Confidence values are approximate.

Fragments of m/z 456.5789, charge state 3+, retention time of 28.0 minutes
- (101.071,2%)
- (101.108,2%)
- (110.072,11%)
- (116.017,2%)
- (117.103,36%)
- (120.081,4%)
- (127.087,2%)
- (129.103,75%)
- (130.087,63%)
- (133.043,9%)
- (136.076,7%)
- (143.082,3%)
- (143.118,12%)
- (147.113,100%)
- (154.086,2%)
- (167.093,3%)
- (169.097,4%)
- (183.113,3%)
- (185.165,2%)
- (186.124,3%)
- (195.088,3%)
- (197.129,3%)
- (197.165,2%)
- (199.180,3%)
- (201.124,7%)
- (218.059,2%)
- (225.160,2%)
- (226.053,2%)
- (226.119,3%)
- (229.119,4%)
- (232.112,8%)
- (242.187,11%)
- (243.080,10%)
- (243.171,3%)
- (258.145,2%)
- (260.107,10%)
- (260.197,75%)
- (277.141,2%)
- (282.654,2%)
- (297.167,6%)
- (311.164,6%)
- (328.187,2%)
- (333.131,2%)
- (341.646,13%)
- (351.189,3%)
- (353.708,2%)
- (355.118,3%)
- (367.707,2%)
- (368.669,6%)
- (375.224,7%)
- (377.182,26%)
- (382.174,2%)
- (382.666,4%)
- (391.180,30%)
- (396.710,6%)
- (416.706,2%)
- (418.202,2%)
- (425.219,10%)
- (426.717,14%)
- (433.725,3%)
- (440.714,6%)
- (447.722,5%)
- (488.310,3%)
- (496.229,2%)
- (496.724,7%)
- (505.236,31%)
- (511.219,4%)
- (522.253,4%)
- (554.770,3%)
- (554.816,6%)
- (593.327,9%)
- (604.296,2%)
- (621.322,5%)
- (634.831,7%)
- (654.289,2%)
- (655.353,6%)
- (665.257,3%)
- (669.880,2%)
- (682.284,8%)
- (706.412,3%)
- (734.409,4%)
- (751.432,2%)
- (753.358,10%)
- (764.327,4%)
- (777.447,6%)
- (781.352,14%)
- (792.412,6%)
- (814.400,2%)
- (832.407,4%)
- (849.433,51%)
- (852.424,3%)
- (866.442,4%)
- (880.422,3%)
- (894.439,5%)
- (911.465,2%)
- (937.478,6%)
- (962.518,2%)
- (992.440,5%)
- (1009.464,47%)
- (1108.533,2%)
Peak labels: imm K (101.108); imm H (110.072); y1-H2O+ (129.103); y1-NH3+ (130.087); imm C(cam) (133.043); y1+ (147.113); a2+ (232.112); y2-H2O+ (242.187); y2-NH3+ (243.171); b2+ (260.107); y2+ (260.197); int(VLD) (328.187); int(GHR) (351.189); int(C(+57.02)GH) (355.118); y3+ (375.224); b7-H2O++ (382.174); b7-NH3++ (382.666); b7++ (391.180); b8++ (440.714); y4+ (488.310); int(C(+57.02)GHR) (511.219); b10++ (554.770); y10++ (554.816); y11++ (634.831); a7+ (753.358); b7-NH3+ (764.327); b7+ (781.352); a8+ (852.424); b8+ (880.422); b10+ (1108.533)
Best candidate: VC(+57.02)GHRGNVLDIK
Probability correct: 0.99
Modified residues: carbamidomethylation on C2; Calculated mass: 1366.7140 Da; Explained intensity: 51%; Protein's organism: Mus musculus; Measured neutral mass: 1366.715 Da

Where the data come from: Organism of origin: Mus musculus. Sample conditions: fraction: SAX fraction pH 11. Proteolysis: trypsin. The fragmentation method was HCD.